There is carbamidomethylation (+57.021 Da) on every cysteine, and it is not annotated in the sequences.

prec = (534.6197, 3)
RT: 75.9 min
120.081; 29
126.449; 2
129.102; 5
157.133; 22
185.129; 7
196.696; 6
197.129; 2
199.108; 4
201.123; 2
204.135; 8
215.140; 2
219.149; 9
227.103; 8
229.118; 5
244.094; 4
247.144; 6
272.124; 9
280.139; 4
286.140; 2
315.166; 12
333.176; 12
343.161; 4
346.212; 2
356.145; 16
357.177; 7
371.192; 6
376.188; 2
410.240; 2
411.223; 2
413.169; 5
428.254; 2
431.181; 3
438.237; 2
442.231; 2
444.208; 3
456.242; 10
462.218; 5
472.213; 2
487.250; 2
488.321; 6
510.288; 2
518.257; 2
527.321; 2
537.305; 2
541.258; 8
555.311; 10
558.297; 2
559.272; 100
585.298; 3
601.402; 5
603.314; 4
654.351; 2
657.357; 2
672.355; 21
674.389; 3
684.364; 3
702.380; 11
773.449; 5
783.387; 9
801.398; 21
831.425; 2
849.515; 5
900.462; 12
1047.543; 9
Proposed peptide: ALGDVVFVELPEEGK
Chance of being right: 0.99
Modified residues: none
Molecular formula: C73H116N16O24
Calculated mass: 1600.8348 Da
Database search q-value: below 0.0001
Taxon: Sordaria macrospora
Neutral mass: 1600.837 Da
What each peak is:
- 204.135: y(2)
- 333.176: y(3)
- 462.218: y(4)
- 559.272: y(5)
- 280.139: y(5)++
- 672.355: y(6)
- 801.398: y(7)
- 900.462: y(8)
- 1047.543: y(9)
- 185.129: b(2)
- 357.177: b(4)
- 456.242: b(5)
- 555.311: b(6)
- 702.380: b(7)
- 129.102: y(1)-H2O
- 315.166: y(3)-H2O
- 444.208: y(4)-H2O
- 541.258: y(5)-H2O
- 654.351: y(6)-H2O
- 783.387: y(7)-H2O
- 438.237: b(5)-H2O
- 537.305: b(6)-H2O
- 684.364: b(7)-H2O
- 157.133: a(2)
- 527.321: a(6)
- 674.389: a(7)
- 199.108: int. PE-CO
- 201.123: int. VE-CO
- 219.149: int. VF-CO
- 227.103: int. PE
- 229.118: int. VE
- 247.144: int. VF
- 272.124: int. GDV
- 286.140: int. LGD
- 346.212: int. VVF
- 356.145: int. PEE
- 371.192: int. GDVV
- 376.188: int. FVE
- 413.169: int. PEEG
- 120.081: immonium F

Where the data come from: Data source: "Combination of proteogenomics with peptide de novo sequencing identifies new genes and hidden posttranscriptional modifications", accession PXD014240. The sample is from Sordaria macrospora. Sample conditions: strain: R19027 (wild type); genotype: wild type; genome: PRJNA391581; material: mycelium; time: 7 days; medium: BMM liquid medium; method: trypsin digestion, pH 8. The sample was digested using trypsin.